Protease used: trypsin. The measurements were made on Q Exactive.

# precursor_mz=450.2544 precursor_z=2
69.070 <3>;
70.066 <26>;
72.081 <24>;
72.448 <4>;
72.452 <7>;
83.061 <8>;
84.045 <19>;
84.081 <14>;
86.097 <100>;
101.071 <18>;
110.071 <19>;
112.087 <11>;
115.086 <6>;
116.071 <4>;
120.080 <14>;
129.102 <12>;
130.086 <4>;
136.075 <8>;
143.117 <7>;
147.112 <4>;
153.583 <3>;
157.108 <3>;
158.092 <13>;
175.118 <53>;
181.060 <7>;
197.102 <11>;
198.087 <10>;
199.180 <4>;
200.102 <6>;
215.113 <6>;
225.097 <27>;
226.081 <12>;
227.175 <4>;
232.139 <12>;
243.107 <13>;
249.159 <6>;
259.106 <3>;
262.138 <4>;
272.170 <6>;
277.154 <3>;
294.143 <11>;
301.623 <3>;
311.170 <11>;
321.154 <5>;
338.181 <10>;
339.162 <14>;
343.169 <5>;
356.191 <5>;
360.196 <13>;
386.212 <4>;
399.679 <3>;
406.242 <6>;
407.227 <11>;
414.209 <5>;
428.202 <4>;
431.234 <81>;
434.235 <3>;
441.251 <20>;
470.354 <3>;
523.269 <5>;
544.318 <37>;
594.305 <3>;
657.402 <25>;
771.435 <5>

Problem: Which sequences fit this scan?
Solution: QNLIAQGR
Est. probability: 0.99

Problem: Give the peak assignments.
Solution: 84.045 (Imm-Q-NH3), 86.097 (Imm-L/I), 101.071 (a1), 112.087 (Imm-R-NH3), 157.108 (y1-H2O), 158.092 (y1-NH3), 175.118 (y1), 199.180 (int LI-CO), 200.102 (int AQ), 215.113 (a2), 225.097 (b2-H2O), 226.081 (b2-NH3), 227.175 (int LI), 232.139 (y2), 243.107 (b2), 338.181 (b3-H2O), 339.162 (b3-NH3), 343.169 (y3-NH3), 356.191 (b3), 360.196 (y3), 414.209 (y4-NH3), 431.234 (y4), 441.251 (p-H2O++), 544.318 (y5), 657.402 (y6), 771.435 (y7)

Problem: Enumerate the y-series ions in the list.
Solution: y1, y2, y3, y4, y5, y6 and y7.

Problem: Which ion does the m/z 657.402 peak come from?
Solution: That's y6 at m/z 657.402, in other words the last 6 residues (LIAQGR), charge 1+.

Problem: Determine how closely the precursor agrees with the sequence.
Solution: The calculated m/z is 450.2565, so the error is -4.7 ppm.